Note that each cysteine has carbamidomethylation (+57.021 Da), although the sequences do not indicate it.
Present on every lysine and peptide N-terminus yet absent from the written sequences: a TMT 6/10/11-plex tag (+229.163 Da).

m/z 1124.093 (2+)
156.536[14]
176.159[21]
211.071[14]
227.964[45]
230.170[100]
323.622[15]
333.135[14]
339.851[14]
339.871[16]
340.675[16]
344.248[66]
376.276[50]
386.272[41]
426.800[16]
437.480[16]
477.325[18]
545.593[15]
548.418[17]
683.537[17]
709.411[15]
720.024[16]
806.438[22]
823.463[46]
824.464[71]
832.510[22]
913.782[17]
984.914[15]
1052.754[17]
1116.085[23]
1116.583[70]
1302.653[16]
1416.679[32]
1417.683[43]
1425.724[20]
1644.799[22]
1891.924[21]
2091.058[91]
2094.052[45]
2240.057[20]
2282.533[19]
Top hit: RPQPDNAEYDINQTK
Probability correct: 90%
Chemical formula: C91[13C]8H157N25[15N]2O32
Intensity explained: 25%
Bond coverage: 5 of 14
Protein: HL04814p (slf, Q8SZK9)
Observed mass: 2246.171 Da
Fragment annotation: 230.170: whole tag, 376.276: y(1), 386.272: b(1), 477.325: y(2), 806.438: b(5)-NH3, 823.463: b(5), 832.510: y(5)

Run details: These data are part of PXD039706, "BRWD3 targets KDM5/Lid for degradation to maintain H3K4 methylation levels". Sampled organism(s): Drosophila melanogaster. Conditions of this sample: material: embryos; time: 18-24 h after egg laying; extract: anti-HA immunoprecipitation; mixed conditions: BRWD3-HA IP and Oregon-R control IP, 3 replicates each. Protease for the digest: trypsin. Instrument: Orbitrap Fusion, HCD.